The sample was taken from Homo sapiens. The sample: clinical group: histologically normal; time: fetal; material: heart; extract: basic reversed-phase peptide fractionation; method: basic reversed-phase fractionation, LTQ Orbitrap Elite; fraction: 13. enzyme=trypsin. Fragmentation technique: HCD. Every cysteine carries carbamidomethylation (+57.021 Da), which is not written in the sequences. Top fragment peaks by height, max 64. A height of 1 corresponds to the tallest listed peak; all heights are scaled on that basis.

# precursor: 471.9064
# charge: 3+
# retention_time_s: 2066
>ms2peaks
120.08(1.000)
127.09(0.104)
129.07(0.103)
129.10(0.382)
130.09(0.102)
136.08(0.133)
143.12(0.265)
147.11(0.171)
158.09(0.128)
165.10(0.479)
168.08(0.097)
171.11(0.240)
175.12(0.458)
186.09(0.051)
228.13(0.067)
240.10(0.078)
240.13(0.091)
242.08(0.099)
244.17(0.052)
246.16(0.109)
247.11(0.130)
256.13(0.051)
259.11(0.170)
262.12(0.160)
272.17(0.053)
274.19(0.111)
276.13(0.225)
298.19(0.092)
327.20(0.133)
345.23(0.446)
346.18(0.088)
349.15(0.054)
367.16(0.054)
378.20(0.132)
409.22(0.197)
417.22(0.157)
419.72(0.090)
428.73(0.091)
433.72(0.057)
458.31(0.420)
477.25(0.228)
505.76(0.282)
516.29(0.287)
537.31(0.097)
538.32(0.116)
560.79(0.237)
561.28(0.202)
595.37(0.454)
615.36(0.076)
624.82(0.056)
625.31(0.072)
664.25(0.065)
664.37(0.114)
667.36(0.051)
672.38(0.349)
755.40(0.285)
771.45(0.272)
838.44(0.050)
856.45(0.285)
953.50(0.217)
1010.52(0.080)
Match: FQQGPTCHLAVR
Confidence in the match: 99%
Molecular formula: C61H96N20O17S
Monoisotopic mass: 1412.6983 Da
Precursor error: -0.7 ppm
Share of listed intensity explained: 58%
Backbone bonds with an ion: 10 of 11
From protein: Obscurin (OBSCN, Q5VST9)
Protein positions: 2116-2127
Species: Homo sapiens
Peaks accounted for:
* 175.12 = y1
* 274.19 = y2
* 345.23 = y3
* 458.31 = y4
* 595.37 = y5
* 298.19 = y5²⁺
* 755.40 = y6
* 378.20 = y6²⁺
* 856.45 = y7
* 428.73 = y7²⁺
* 953.50 = y8
* 477.25 = y8²⁺
* 1010.52 = y9
* 505.76 = y9²⁺
* 276.13 = b2
* 158.09 = y1-NH3
* 838.44 = y7-H2O
* 419.72 = y7-H2O²⁺
* 560.79 = y10-H2O²⁺
* 561.28 = y10-NH3²⁺
* 624.82 = y11-H2O²⁺
* 625.31 = y11-NH3²⁺
* 259.11 = b2-NH3
* 143.12 = int AV-CO
* 171.11 = int AV
* 256.13 = int GPT
* 120.08 = F immonium